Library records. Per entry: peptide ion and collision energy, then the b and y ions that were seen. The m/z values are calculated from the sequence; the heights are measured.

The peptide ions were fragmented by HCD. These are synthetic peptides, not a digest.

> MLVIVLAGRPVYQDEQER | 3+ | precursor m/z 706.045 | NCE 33
175.119: 160 "y1"
245.132: 740 "b2"
344.200: 440 "b3"
432.220: 60 "y3"
457.284: 110 "b4"
556.353: 50 "b5"
561.263: 230 "y4"
582.270: 30 "y9^2"
660.321: 60 "y10^2"
676.290: 40 "y5"
688.831: 340 "y11^2"
724.350: 530 "y12^2"
780.892: 850 "y13^2"
804.348: 20 "y6"
830.426: 1000 "y14^2"
886.968: 820 "y15^2"
936.502: 580 "y16^2"
967.412: 50 "y7"
993.044: 50 "y17^2"
1163.533: 200 "y9"

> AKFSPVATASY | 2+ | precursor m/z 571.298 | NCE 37
182.081: 1000 "y1"
200.139: 130 "b2"
266.150: 70 "b5^2"
269.113: 690 "y2"
340.150: 30 "y3"
347.208: 70 "b3"
351.203: 160 "b7^2"
401.727: 20 "b8^2"
434.240: 150 "b4"
531.293: 70 "b5"
630.361: 160 "b6"
701.398: 130 "b7"
802.446: 90 "b8"
873.483: 50 "b9"
960.515: 20 "b10"

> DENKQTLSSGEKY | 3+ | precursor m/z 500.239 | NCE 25
182.081: 60 "y1"
245.077: 110 "b2"
292.140: 50 "y5^2"
310.176: 90 "y2"
335.656: 130 "y6^2"
358.664: 170 "b6^2"
359.120: 20 "b3"
392.198: 110 "y7^2"
415.206: 40 "b7^2"
439.219: 20 "y3"
458.722: 50 "b8^2"
487.215: 40 "b4"
496.240: 200 "y4"
570.798: 30 "y10^2"
583.272: 340 "y5"
615.273: 70 "b5"
627.820: 170 "y11^2"
670.304: 1000 "y6"
716.321: 490 "b6"
783.388: 70 "y7"
829.405: 70 "b7"
884.436: 20 "y8"

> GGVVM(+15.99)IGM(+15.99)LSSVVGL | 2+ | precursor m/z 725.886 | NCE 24
132.102: 236 "y1"
189.123: 847 "y2"
214.119: 222 "b3"
288.192: 1000 "y3"
313.187: 278 "b4"
387.260: 56 "y4"
460.222: 250 "b5"
474.292: 56 "y5"
561.324: 125 "y6"
630.328: 69 "b7"
674.408: 69 "y7"
777.363: 125 "b8"
878.465: 194 "y9"
890.447: 292 "b9"
977.479: 264 "b10"
991.549: 83 "y10"
1064.511: 361 "b11"
1138.585: 181 "y11"
1163.580: 944 "b12"
1262.648: 306 "b13"
1319.670: 153 "b14"

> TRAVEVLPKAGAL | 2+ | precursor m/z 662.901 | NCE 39
132.102: 70 "y1"
203.139: 70 "y2"
258.156: 50 "b2"
260.160: 20 "y3"
328.690: 20 "b6^2"
329.193: 30 "b3"
331.198: 10 "y4"
428.262: 40 "b4"
459.293: 50 "y5"
533.324: 140 "b10^2"
556.345: 150 "y6"
557.304: 550 "b5"
561.835: 90 "b11^2"
597.354: 10 "b12^2"
656.373: 680 "b6"
669.429: 20 "y7"
769.457: 1000 "b7"
866.509: 10 "b8"
994.604: 80 "b9"

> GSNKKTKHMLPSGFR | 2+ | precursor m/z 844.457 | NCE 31
175.119: 970 "y1"
259.104: 100 "b3"
387.199: 100 "b4"
515.294: 380 "b5"
563.294: 720 "y5"
616.341: 350 "b6"
651.361: 280 "y11^2"
676.378: 380 "y6"
744.436: 250 "b7"
772.430: 130 "y13^2"
807.418: 480 "y7"
944.477: 1000 "y8"
1012.536: 120 "b9"
1072.572: 350 "y9"
1125.620: 230 "b10"
1173.620: 870 "y10"
1301.715: 490 "y11"

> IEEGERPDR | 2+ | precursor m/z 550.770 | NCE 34
175.119: 1000 "y1"
243.134: 290 "b2"
272.154: 200 "y4^2"
365.186: 490 "y6^2"
372.177: 90 "b3"
387.199: 110 "y3"
429.707: 700 "y7^2"
494.228: 190 "y8^2"
926.421: 620 "b8"